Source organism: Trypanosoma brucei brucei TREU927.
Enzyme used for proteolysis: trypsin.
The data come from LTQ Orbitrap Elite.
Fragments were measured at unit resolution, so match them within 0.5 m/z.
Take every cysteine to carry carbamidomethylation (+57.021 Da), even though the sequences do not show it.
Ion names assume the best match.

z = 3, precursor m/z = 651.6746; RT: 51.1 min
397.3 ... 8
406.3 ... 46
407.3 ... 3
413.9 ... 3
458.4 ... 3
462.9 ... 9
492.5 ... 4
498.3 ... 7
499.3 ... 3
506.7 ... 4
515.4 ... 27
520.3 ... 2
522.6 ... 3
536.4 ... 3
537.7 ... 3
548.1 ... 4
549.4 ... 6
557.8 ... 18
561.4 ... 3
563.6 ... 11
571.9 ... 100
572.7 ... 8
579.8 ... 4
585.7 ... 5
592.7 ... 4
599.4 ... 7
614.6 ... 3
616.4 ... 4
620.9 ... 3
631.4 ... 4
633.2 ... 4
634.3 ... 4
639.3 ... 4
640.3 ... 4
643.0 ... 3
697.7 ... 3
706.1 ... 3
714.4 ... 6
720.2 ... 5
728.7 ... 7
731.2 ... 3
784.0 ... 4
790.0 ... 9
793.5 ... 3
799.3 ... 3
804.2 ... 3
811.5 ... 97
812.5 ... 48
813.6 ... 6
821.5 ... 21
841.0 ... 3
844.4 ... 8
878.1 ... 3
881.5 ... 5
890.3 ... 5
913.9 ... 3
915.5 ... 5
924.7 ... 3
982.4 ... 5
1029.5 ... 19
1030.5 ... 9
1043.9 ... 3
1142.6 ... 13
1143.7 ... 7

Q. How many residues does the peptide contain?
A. Peptide length = 17 residues.

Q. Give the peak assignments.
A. 498.3 (y4), 599.4 (y5 +T), 714.4 (y6 +D), 811.5 (y7 +P), 406.3 (y7++), 462.9 (y8++ +L), 731.2 (b6), 844.4 (b7 +I), 915.5 (b8 +A), 458.4 (b8++), 1029.5 (b9 +N), 515.4 (b9++), 1142.6 (b10 +L), 571.9 (b10++), 563.6 (b10-NH3++), 499.3 (y4 isotope), 812.5 (y7 isotope), 1030.5 (b9 isotope), 1143.7 (b10 isotope)

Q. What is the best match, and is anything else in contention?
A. SHYEVDIANLPDTPLIR
How sure: secure

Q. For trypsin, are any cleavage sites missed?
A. Count: 0.

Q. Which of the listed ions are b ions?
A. b6, b7, b8, b9 and b10.

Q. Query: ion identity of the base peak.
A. The identity of the m/z 571.9 peak is b10++: the first 10 residues (SHYEVDIANL), charge 2+.

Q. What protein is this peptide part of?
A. Uncharacterized protein (Tb05.45E22.420, Q57Z37), residues 159 to 175.